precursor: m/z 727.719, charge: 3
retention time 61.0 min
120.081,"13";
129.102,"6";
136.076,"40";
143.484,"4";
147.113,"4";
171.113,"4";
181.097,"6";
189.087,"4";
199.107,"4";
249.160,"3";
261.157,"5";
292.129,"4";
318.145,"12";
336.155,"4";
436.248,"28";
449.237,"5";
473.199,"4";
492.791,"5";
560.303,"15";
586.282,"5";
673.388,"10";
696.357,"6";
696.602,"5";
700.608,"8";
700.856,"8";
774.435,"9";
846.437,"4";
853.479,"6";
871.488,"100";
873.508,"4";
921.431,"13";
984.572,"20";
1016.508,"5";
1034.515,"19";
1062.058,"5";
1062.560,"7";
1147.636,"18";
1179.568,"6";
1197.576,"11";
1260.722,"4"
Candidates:
1) STFLSEQQLYLPTLGIENK: 99%
Modified residues: none
Molecular formula: C99H157N23O32
Calculated monoisotopic mass: 2180.1365 Da
Matched intensity: 86%
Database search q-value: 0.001
Protein: Condensin complex subunit dpy-26 (dpy-26, G5EGE9)
Position in protein: 819-837
Protein's organism: Caenorhabditis elegans
Stretches of unproven order: S1-T2, S5-Q8, G15-E17
Peak assignments: {"immonium F": 120.081, "y1-H2O": 129.102, "immonium Y": 136.076, "y1": 147.113, "int LG": 171.113, "int PT-H2O": 181.097, "b2": 189.087, "int PT": 199.107, "y2": 261.157, "b3-H2O": 318.145, "b3": 336.155, "y8 2+": 436.248, "b4": 449.237, "int SEQQ": 473.199, "y9 2+": 492.791, "y5": 560.303, "y6": 673.388, "y7": 774.435, "y8-H2O": 853.479, "y8": 871.488, "b8": 921.431, "y9": 984.572, "b9-H2O": 1016.508, "b9": 1034.515, "y10": 1147.636, "b10-H2O": 1179.568, "b10": 1197.576, "y11": 1260.722}

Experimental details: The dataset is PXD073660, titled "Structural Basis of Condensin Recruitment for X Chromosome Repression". This one is from Caenorhabditis elegans. Recombinant proteins cross-linked with 0.5 mM BS3, cross-linked bands excised from SDS-PAGE, in-gel trypsin digest; Vanquish Neo with 50 cm µPAC Neo column, 60 min gradient; Orbitrap Ascend DDA, stepped HCD. Conditions of this sample: treatment: BS3 cross-linking; dose: 0.5 mM BS3; extract: in-gel trypsin digest of cross-linked bands. Protease: trypsin. Data were collected on Orbitrap Ascend.